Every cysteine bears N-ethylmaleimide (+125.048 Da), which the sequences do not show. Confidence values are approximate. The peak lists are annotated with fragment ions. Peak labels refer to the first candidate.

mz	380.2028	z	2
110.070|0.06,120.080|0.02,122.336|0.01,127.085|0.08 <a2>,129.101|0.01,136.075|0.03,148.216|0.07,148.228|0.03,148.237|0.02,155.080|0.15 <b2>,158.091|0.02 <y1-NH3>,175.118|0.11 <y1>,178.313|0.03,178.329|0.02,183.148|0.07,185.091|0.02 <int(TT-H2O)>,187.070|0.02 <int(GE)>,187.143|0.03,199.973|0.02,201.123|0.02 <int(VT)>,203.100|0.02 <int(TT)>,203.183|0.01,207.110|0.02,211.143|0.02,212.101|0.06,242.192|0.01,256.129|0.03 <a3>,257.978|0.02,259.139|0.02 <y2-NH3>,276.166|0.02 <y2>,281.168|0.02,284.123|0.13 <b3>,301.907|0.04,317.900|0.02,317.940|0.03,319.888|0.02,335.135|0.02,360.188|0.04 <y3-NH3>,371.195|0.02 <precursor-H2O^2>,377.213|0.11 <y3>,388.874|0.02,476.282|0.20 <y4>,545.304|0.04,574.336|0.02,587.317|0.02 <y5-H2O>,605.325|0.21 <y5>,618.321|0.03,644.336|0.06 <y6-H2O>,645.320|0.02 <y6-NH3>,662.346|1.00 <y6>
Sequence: PGEVTTR (0.99)
Calculated mass: 758.3923 Da
Error: -1.6 ppm
Intensity explained: 74%
Bond coverage: 6 of 6
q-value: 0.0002
Observed mass: 758.391 Da

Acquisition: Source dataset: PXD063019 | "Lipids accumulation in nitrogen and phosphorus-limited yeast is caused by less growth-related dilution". Species listed for the study: Yarrowia lipolytica and Rhodotorula toruloides. Experimental condition: strain: IFO0880; material: cells; method: label-free data-dependent acquisition, Orbitrap Fusion Lumos. Peptides were generated by digestion with trypsin. Spectra were acquired by HCD fragmentation.